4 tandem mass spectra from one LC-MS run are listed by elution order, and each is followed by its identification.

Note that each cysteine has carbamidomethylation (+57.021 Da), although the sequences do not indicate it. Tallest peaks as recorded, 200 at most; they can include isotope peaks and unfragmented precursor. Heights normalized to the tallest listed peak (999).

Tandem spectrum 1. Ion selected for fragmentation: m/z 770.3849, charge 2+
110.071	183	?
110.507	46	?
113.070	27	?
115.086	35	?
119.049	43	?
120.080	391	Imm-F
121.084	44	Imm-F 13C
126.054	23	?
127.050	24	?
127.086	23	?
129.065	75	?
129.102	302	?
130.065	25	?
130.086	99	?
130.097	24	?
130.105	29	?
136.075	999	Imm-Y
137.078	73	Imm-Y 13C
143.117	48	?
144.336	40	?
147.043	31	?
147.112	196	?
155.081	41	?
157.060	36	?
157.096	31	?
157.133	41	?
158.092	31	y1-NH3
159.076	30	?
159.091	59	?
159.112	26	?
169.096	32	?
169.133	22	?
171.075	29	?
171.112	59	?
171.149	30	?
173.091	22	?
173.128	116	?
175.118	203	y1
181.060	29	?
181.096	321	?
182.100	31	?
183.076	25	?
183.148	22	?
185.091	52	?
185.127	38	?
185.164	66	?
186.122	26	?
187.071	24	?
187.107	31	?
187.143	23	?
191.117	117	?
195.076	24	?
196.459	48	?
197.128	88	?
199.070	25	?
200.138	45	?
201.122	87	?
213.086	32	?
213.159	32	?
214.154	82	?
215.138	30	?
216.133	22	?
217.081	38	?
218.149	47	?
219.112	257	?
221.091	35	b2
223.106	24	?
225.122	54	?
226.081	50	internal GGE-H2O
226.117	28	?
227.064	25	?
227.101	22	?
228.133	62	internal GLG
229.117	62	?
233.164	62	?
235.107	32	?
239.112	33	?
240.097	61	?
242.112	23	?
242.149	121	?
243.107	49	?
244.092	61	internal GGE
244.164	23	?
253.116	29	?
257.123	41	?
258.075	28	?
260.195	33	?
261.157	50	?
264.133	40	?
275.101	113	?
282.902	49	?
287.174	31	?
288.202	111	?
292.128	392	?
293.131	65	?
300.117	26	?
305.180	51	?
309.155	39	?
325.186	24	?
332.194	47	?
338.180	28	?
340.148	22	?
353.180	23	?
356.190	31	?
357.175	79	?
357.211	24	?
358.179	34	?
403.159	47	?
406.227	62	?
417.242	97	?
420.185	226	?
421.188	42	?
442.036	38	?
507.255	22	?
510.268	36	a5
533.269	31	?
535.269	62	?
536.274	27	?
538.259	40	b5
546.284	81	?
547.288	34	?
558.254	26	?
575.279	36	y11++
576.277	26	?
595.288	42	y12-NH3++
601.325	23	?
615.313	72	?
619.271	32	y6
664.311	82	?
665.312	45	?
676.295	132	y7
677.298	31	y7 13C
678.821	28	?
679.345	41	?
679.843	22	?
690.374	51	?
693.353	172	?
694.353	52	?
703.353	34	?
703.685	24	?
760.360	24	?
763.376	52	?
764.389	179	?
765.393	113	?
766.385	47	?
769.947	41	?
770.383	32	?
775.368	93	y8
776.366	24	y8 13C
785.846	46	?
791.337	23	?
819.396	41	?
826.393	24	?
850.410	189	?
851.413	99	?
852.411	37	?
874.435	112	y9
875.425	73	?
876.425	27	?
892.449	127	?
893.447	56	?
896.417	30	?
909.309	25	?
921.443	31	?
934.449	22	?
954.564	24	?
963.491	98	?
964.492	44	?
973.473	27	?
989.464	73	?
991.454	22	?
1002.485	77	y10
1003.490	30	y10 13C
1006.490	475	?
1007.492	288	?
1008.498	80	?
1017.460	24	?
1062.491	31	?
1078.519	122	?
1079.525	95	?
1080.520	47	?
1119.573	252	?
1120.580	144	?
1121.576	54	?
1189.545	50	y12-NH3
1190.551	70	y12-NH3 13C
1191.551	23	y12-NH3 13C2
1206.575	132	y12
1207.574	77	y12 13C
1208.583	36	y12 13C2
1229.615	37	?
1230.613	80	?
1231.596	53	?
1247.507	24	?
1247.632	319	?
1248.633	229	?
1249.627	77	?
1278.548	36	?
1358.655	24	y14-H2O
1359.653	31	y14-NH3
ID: YGLGFQVVGGENSGR - high, 95%
Share of listed intensity explained: 22%
Bonds covered: 9 of 14
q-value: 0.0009
Likely co-fragmented peptide: YQQINQAFEELR [z=2] - 288.202 y2; 292.128 b2; 417.242 y3; 420.185 b3; 533.269 b4; 546.284 y4; 693.353 y5; 764.389 y6; 892.449 y7; 1006.490 y8; 1119.573 y9; 1247.632 y10

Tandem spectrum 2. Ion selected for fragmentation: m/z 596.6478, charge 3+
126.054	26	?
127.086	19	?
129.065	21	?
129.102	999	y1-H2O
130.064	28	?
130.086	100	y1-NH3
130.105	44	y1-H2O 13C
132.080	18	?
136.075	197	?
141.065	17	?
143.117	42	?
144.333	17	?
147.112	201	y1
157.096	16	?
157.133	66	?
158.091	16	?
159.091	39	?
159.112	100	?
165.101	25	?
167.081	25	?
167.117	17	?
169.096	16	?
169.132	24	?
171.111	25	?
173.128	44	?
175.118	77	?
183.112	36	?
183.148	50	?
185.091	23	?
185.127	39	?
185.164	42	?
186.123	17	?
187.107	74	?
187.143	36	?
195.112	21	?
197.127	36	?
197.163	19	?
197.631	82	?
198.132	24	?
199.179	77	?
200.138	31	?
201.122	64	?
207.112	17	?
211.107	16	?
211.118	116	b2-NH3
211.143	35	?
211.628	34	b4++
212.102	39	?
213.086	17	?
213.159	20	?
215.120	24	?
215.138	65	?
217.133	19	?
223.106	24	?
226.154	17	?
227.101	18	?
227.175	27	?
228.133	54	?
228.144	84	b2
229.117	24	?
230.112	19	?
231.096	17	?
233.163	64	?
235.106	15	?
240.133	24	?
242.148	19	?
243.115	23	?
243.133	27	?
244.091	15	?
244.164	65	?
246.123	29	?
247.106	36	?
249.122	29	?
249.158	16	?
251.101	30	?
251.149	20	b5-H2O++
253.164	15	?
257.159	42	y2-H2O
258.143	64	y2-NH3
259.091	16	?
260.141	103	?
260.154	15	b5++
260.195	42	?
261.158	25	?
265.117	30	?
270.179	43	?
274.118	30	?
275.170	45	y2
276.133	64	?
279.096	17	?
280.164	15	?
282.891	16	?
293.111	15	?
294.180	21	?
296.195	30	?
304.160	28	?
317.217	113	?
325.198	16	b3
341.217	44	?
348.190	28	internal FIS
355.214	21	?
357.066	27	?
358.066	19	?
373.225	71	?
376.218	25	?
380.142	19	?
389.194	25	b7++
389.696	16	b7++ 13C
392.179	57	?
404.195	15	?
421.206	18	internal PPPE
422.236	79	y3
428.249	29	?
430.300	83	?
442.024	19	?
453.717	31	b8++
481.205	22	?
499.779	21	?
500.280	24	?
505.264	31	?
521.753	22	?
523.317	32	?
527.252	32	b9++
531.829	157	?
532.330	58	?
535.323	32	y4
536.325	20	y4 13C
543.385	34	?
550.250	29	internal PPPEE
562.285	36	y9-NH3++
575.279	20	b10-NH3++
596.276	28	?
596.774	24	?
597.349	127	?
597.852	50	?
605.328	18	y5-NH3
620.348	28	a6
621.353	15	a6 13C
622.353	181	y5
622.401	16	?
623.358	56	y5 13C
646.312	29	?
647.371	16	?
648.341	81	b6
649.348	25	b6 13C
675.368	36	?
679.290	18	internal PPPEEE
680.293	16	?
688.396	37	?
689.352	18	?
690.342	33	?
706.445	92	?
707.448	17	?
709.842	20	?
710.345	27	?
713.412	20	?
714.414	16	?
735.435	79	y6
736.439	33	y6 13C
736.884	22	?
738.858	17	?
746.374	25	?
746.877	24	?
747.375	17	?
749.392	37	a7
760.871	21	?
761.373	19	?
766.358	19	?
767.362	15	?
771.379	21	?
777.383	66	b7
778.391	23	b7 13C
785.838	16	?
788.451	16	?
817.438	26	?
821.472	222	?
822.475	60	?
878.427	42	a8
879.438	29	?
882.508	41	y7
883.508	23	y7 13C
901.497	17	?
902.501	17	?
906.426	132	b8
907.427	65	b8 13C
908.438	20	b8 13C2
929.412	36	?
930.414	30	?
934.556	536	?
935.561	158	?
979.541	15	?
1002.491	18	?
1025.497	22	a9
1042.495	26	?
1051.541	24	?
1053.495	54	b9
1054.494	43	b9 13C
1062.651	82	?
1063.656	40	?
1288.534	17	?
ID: ARPPPEEEFISIFQK - very high, 99%
Share of listed intensity explained: 35%
Bonds covered: 13 of 14
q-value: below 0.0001
Likely co-fragmented peptide: MKLDYILGLK [z=2] - 260.141 b2; 260.195 y2; 317.217 y3; 373.225 b3; 430.300 y4; 543.385 y5; 706.445 y6; 821.472 y7; 934.556 y8; 1062.651 y9

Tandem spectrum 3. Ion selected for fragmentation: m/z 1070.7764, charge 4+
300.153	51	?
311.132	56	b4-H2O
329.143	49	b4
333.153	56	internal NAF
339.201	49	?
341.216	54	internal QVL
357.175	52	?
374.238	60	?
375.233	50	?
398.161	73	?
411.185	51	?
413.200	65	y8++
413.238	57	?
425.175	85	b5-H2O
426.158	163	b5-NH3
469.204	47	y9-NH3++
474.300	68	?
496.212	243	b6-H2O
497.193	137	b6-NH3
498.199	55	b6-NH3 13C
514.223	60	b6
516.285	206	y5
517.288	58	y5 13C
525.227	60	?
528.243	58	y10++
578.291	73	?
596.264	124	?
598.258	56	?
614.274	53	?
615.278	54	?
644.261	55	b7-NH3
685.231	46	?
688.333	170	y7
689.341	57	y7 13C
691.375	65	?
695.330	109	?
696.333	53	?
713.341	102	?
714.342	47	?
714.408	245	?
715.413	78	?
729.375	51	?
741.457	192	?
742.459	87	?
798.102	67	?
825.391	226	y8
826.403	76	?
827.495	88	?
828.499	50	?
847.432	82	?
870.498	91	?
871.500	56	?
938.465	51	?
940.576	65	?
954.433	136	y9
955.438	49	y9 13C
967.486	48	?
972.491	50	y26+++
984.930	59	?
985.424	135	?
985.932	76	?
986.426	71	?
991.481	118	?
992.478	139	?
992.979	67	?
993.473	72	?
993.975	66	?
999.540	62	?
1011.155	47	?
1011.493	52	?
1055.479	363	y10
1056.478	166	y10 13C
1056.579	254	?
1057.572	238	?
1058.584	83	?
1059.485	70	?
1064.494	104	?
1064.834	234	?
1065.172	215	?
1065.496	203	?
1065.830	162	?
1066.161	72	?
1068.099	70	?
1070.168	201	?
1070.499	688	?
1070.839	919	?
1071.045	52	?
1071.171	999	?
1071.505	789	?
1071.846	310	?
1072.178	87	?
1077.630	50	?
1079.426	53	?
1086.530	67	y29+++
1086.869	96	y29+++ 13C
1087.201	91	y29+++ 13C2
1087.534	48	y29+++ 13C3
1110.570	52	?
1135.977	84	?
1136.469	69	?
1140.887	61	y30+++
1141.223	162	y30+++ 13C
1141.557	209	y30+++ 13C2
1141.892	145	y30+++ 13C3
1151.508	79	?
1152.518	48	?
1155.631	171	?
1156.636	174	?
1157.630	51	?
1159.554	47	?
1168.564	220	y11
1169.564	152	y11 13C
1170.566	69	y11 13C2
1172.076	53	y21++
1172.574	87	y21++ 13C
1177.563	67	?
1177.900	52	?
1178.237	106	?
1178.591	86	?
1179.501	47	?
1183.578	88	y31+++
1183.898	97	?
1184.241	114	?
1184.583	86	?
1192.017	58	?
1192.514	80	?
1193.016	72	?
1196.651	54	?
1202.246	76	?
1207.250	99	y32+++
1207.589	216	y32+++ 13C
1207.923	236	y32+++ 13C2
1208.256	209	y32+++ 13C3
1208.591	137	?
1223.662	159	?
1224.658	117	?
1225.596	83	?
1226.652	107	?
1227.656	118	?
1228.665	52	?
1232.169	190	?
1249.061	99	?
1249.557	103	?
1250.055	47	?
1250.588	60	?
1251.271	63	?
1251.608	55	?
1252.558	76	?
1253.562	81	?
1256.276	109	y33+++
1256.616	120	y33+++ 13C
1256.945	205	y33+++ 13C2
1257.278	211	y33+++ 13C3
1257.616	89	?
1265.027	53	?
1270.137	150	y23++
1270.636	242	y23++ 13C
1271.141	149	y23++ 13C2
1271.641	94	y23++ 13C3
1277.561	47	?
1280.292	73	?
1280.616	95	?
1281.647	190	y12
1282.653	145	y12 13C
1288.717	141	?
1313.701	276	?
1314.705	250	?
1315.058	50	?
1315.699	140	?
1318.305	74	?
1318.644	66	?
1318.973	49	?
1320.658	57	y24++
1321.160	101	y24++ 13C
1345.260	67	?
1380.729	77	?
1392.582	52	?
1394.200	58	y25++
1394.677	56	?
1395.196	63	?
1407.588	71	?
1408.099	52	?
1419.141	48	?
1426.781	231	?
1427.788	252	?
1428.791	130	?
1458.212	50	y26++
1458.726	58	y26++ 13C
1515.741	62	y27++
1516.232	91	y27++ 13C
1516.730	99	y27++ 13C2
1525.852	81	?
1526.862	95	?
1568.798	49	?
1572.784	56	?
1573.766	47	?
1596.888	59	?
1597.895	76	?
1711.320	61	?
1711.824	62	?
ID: EGAANAFAQYNLDQFTPVKVEGYEEQVLITEHGDLGNGR - high, 90%
Share of listed intensity explained: 31%
Bonds covered: 19 of 38
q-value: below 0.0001
Likely co-fragmented peptide: EGGLGEAVLSAVGEEPGIVVTR [z=2] - 357.175 b4; 375.233 y3; 474.300 y4; 614.274 b7; 713.341 b8; 741.457 y7; 870.498 y8; 999.540 y9; 1155.631 y11; 1313.701 y13; 1426.781 y14; 1525.852 y15; 1596.888 y16

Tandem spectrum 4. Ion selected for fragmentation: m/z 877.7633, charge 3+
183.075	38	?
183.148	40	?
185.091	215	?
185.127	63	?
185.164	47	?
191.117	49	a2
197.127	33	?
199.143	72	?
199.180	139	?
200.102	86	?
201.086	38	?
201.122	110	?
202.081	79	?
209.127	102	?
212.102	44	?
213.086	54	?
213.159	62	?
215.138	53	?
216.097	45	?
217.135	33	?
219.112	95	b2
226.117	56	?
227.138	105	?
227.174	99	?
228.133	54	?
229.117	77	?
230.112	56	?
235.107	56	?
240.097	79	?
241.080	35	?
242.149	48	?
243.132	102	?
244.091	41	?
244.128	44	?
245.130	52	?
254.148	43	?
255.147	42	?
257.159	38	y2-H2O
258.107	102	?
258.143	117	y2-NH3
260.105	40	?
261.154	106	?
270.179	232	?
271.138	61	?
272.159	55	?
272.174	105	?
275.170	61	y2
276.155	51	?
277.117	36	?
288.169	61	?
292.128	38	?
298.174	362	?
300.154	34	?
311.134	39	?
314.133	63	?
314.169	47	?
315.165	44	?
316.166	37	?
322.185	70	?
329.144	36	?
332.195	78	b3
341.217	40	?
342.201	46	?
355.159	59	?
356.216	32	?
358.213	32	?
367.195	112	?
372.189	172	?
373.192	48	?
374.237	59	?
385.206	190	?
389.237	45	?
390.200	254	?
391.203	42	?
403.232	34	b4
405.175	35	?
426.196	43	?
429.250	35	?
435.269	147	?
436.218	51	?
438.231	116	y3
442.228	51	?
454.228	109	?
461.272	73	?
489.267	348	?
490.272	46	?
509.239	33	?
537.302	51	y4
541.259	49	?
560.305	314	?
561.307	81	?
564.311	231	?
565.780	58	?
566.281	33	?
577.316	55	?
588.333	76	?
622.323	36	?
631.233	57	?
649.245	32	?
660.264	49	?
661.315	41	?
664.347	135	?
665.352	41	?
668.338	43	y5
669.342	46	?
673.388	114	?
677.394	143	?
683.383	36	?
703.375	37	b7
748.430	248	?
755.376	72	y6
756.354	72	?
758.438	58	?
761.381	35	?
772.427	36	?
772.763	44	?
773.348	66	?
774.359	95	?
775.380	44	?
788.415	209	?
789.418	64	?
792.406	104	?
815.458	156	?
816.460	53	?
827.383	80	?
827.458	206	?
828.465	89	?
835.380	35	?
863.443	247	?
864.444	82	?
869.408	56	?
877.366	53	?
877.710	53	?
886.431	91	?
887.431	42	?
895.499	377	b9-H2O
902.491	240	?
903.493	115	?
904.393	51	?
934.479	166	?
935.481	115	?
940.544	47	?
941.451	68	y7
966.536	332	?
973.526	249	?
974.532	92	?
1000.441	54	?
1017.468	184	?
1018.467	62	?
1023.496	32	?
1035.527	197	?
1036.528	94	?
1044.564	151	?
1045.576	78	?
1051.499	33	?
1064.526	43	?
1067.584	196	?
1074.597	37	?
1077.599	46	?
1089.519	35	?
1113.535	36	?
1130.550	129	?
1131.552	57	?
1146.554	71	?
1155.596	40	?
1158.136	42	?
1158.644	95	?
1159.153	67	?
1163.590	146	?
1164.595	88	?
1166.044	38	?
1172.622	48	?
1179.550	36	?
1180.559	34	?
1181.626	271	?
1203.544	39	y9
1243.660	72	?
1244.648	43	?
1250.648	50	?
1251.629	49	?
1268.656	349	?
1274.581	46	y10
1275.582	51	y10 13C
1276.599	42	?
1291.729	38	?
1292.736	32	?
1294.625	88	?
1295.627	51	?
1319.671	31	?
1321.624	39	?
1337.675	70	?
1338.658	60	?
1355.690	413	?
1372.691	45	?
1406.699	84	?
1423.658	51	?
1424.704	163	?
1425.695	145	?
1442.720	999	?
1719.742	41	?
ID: AFIAAQTPLPDTMADFWSMVYQK - high, 90%
Share of listed intensity explained: 8%
Bonds covered: 12 of 22
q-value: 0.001

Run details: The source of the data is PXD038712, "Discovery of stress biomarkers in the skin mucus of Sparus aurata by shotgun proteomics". Species: Sparus aurata. Sample conditions: material: skin mucus; treatment: hypoxia. The sample was digested using trypsin. Data were collected on Q Exactive.